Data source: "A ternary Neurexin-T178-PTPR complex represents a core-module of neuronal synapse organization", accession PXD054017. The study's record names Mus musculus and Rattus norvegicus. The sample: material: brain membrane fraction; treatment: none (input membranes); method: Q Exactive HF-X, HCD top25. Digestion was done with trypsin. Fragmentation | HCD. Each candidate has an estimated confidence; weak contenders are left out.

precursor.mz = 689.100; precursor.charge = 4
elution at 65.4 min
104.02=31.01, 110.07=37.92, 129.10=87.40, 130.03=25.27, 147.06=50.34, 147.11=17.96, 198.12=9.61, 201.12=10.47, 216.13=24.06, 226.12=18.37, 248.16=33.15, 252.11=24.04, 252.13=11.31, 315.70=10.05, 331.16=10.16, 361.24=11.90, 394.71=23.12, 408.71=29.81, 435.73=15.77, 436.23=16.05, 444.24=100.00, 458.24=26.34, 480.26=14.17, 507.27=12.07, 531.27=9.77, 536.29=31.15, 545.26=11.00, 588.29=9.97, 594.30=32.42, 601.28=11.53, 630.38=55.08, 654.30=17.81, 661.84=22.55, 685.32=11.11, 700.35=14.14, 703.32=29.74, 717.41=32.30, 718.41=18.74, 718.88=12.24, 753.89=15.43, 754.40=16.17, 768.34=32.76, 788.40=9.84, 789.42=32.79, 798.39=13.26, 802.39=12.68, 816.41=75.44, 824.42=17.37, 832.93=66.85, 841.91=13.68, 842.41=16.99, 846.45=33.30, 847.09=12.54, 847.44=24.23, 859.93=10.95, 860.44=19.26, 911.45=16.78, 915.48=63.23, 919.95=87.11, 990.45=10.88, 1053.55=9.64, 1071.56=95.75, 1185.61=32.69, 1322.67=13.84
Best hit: SKDKEDLVC[+71.0371]SAALHNPQESPATLTK
Reliability: fairly confident
Modified residues: propionamide on C9; Molecular formula: C116H193N33O42S; Calculated monoisotopic mass: 2752.3702 Da; Intensity explained: 69%; Taxon: Mus musculus; Measured neutral mass: 2752.371 Da
Annotation: 147.11 [y1]; 248.16 [y2]; 361.24 [y3]; 630.38 [y6]; 315.70 [y6(2+)]; 717.41 [y7]; 846.45 [y8]; 1071.56 [y10]; 536.29 [y10(2+)]; 1185.61 [y11]; 1322.67 [y12]; 661.84 [y12(2+)]; 753.89 [y14(2+)]; 789.42 [y15(2+)]; 832.93 [y16(2+)]; 919.95 [y17(2+)]; 216.13 [b2]; 331.16 [b3]; 588.29 [b5]; 703.32 [b6]; 816.41 [b7]; 408.71 [b7(2+)]; 915.48 [b8]; 458.24 [b8(2+)]; 545.26 [b9(2+)]; 841.91 [b15(2+)]; 129.10 [y1-H2O]; 1053.55 [y10-H2O]; 824.42 [y16-NH3(2+)]; 911.45 [y17-NH3(2+)]; 198.12 [b2-H2O]; 685.32 [b6-H2O]; 226.12 [int. PQ]; 252.11 [int. HN]; 436.23 [int. ALHN]; 110.07 [imm. H]; 718.41 [y7 13C]; 754.40 [y14(2+) 13C]; 842.41 [b15(2+) 13C]